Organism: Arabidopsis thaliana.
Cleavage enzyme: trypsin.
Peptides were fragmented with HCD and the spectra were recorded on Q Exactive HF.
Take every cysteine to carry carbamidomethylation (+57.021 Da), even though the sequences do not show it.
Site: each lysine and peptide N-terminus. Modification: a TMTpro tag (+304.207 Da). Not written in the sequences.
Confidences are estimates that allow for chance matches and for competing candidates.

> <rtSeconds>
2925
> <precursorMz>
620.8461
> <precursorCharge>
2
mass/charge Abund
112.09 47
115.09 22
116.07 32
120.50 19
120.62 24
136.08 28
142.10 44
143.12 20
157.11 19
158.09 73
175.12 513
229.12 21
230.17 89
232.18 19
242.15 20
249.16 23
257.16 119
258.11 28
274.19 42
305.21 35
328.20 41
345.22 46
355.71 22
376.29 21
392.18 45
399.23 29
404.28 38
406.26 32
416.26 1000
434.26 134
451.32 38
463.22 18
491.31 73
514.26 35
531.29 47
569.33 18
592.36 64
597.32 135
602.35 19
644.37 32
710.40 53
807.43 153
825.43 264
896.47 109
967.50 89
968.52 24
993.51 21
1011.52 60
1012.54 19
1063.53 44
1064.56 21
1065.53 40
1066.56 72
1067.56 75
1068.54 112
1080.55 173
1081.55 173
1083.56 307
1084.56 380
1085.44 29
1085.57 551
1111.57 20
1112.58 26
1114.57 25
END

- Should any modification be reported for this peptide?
  None to report.

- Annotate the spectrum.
  175.12 -> y1, 274.19 -> y2, 345.22 -> y3, 416.26 -> y4, 531.29 -> y5, 644.37 -> y6, 807.43 -> y7, 434.26 -> b1, 597.32 -> b2, 710.40 -> b3, 825.43 -> b4, 896.47 -> b5, 967.50 -> b6, 157.11 -> y1-H2O, 158.09 -> y1-NH3, 257.16 -> y2-NH3, 328.20 -> y3-NH3, 399.23 -> y4-NH3, 514.26 -> y5-NH3, 406.26 -> a1, 569.33 -> a2, 229.12 -> internal-ID, 242.15 -> internal-AAV, 258.11 -> internal-DAA, 392.18 -> internal-YID, 463.22 -> internal-YIDA, 112.09 -> Imm-R-NH3, 136.08 -> Imm-Y, 305.21 -> tag ion

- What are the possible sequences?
  1) EYIDAAVR (secure, 99%)

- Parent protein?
  Small ribosomal subunit protein uS3z (RPS3A, Q9SIP7), residues 166 to 173 (not unique: other genes encoding it, 2).

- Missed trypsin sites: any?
  No missed cleavages.

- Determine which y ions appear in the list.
  y1, y2, y3, y4, y5, y6 and y7.

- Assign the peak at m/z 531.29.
  The ion at m/z 531.29 is y5, corresponding to the last 5 residues (DAAVR), charge 1+.